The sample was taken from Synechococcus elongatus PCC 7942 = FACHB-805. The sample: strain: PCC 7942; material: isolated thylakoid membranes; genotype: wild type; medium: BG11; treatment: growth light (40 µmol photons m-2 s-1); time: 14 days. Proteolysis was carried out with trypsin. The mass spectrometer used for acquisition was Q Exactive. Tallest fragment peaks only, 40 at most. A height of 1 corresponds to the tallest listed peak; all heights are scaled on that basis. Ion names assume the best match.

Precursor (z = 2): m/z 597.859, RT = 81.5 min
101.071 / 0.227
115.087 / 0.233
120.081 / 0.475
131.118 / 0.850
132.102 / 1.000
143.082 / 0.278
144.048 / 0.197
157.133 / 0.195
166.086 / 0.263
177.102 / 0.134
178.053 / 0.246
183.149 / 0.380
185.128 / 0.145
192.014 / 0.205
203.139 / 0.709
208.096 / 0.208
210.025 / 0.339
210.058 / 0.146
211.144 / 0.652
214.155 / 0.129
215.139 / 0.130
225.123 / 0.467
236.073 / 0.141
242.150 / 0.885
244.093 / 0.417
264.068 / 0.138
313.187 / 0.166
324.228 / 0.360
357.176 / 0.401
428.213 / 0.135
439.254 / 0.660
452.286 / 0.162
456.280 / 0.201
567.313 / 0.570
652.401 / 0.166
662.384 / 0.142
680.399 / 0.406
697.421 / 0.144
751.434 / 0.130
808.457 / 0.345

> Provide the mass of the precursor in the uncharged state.
Mass (neutral) 1193.703 Da, computed as (m/z − 1.00728) × 2.

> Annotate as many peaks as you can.
132.102 [y1]; 242.150 [b2]; 203.139 [y2]; 439.254 [internal PLLD]; 567.313 [internal PLLDQ]; 225.123 [b2-NH3]; 680.399 [b6]; 357.176 [internal LDQ]; 324.228 [internal PLL]; 808.457 [b7]; 101.071 [imm(Q)]; 313.187 [internal QLA]; 652.401 [a6]; 452.286 [b4]; 185.128 [y2-H2O]; 662.384 [b6-H2O]; 428.213 [internal DQLA]; 214.155 [a2]

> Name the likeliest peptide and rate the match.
{"LQPLLDQLAAL": "99%"}

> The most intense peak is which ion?
m/z 132.102 is labelled y1, which refers to the last residue (L), charge 1+.

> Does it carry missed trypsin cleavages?
No site was missed.

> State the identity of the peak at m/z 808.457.
You are looking at b7 at m/z 808.457, which corresponds to the first 7 residues (LQPLLDQ), charge 1+.

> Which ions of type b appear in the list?
b2, b4, b6 and b7.